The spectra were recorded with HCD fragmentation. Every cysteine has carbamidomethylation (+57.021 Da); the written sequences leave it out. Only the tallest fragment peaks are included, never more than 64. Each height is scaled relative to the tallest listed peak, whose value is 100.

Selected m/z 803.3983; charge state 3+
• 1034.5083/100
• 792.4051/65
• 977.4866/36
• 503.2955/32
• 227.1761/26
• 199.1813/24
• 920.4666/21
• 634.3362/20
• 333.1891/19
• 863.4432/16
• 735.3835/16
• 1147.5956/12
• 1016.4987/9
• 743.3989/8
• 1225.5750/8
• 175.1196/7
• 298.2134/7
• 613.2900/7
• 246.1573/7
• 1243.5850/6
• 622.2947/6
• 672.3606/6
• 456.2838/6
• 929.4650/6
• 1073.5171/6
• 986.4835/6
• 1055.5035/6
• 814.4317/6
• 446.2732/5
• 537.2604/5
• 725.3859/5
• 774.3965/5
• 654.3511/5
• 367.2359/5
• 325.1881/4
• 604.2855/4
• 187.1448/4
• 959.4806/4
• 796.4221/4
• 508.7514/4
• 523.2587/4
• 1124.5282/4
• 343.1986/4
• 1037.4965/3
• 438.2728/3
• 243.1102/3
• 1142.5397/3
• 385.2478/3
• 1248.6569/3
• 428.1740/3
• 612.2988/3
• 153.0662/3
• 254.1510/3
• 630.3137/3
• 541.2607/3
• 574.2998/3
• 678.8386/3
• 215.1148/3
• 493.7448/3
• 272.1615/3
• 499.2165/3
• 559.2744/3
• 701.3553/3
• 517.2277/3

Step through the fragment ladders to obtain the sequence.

Taking the precursor at m/z 803.3983 with its charge of 3+, we get a neutral mass of 2407.173 Da.

Beginning at water plus a proton (19.018), read the y ions from the C-terminus:
y1 175.1196: +156.1018 = R
y2 246.1573: +71.0377 = A
y3 333.1891: +87.0318 = S
y4 446.2732: +113.0841 = L/I
y5 503.2955: +57.0223 = G
y6 634.3362: +131.0407 = M
y7 735.3835: +101.0473 = T
y8 792.4051: +57.0216 = G
y9 863.4432: +71.0381 = A
y10 920.4666: +57.0234 = G
y11 977.4866: +57.0200 = G
y12 1034.5083: +57.0217 = G
y13 1147.5956: +113.0873 = L/I
From the last y ion to the whole peptide (MH+): 1260.58 = a gap (residues unknown)

Stepping through the b ions from the N-terminus, beginning from a proton (1.007):
b2 227.1761: +226.1688 = maybe L/I + L/I
b3 298.2134: +71.0373 = A
b4 385.2478: +87.0344 = S
b5 456.2838: +71.0360 = A
b7 672.3606: +216.0768 = perhaps D + T, or E + S (order unknown)
b8 743.3989: +71.0383 = A
b9 814.4317: +71.0328 = A
b10 929.4650: +115.0333 = D
b11 986.4835: +57.0185 = G
b12 1073.5171: +87.0336 = S

Joining the ladders at b 1073.5171 and y 1147.5956: 188.07 = perhaps G + M, or S + T (order unknown)

Reading, N- to C-terminus: {226.1688}ASA{216.0768}AADGS{188.07}LGGGAGTMGLSAR (unresolved stretches are given as masses). L is written for L/I.

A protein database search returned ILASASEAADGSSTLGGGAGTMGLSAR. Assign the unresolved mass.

Gap 226.1688 -> IL (226.168)
Gap 216.0768 -> SE (216.075)
Gap 188.07 -> ST (188.080)
Total: 2407.165 Da calculated, 2407.173 Da from the precursor.

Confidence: confident
Annotated peaks:
y1	175.1196
a2	199.1813
b2	227.1761
internal-GGGA	243.1102
y2	246.1573
internal-LAS-H2O	254.1510
internal-LAS	272.1615
b3	298.2134
y3	333.1891
internal-LASA	343.1986
b4-H2O	367.2359
b4	385.2478
b5-H2O	438.2728
y4	446.2732
b5	456.2838
y5	503.2955
y12-H2O 2+	508.7514
y13 2+	574.2998
y6	634.3362
b7-H2O	654.3511
b7	672.3606
b8-H2O	725.3859
y7	735.3835
b8	743.3989
y8-H2O	774.3965
y8	792.4051
b9-H2O	796.4221
b9	814.4317
y9	863.4432
y10	920.4666
b10	929.4650
y11-H2O	959.4806
y11	977.4866
b11	986.4835
y12-H2O	1016.4987
y12	1034.5083
b12-H2O	1055.5035
b12	1073.5171
b13-H2O	1142.5397
y13	1147.5956
b14-H2O	1243.5850